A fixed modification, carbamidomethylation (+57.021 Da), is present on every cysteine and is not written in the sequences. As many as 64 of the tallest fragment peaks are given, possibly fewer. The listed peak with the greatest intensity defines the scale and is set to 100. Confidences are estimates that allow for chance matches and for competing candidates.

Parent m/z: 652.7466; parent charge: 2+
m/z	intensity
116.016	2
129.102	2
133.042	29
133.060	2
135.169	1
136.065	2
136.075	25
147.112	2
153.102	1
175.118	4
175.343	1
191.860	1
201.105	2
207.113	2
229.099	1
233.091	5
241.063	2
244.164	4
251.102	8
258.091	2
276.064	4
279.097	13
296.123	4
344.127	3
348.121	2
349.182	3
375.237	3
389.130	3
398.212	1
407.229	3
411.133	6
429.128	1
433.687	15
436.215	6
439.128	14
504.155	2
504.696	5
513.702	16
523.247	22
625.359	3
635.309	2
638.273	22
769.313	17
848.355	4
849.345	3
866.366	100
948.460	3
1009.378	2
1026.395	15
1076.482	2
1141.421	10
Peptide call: YDCPMDSSSSR, 0.99
Modifications: only the fixed ones | Chemical formula: C50H77N15O22S2 | Precursor error: -1.7 ppm | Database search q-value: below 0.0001 | Protein: Phosphatidylinositol 4-kinase type 2-alpha (PI4K2A, Q9BTU6) | Protein's organism: Homo sapiens
Interpreted peaks:
116.016	2	n/a
129.102	2	n/a
133.042	29	imm C(cam)
133.060	2	n/a
135.169	1	n/a
136.065	2	n/a
136.075	25	imm Y
147.112	2	n/a
153.102	1	n/a
175.118	4	y1
175.343	1	n/a
191.860	1	n/a
201.105	2	internal PM-CO
207.113	2	n/a
229.099	1	internal PM
233.091	5	n/a
241.063	2	n/a
244.164	4	n/a
251.102	8	a2
258.091	2	internal CP
276.064	4	internal DC
279.097	13	b2
296.123	4	n/a
344.127	3	internal PMD
348.121	2	n/a
349.182	3	y3
375.237	3	n/a
389.130	3	internal CPM
398.212	1	n/a
407.229	3	n/a
411.133	6	a3
429.128	1	n/a
433.687	15	y8^2
436.215	6	y4
439.128	14	b3
504.155	2	internal DCPM
504.696	5	y9-H2O^2
513.702	16	y9^2
523.247	22	y5
625.359	3	n/a
635.309	2	n/a
638.273	22	y6
769.313	17	y7
848.355	4	y8-H2O
849.345	3	y8-NH3
866.366	100	y8
948.460	3	n/a
1009.378	2	y9-NH3
1026.395	15	y9
1076.482	2	n/a
1141.421	10	y10

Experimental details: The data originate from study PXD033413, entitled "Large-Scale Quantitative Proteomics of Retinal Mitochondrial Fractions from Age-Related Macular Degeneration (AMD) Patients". The sample analysed here came from Homo sapiens. Sample conditions: material: retinal pigment epithelium, organelle-enriched fraction; clinical group: no AMD (Minnesota Grading System stage 1). Proteolytic enzyme: trypsin. The mass spectrometer used for acquisition was Orbitrap Fusion Lumos.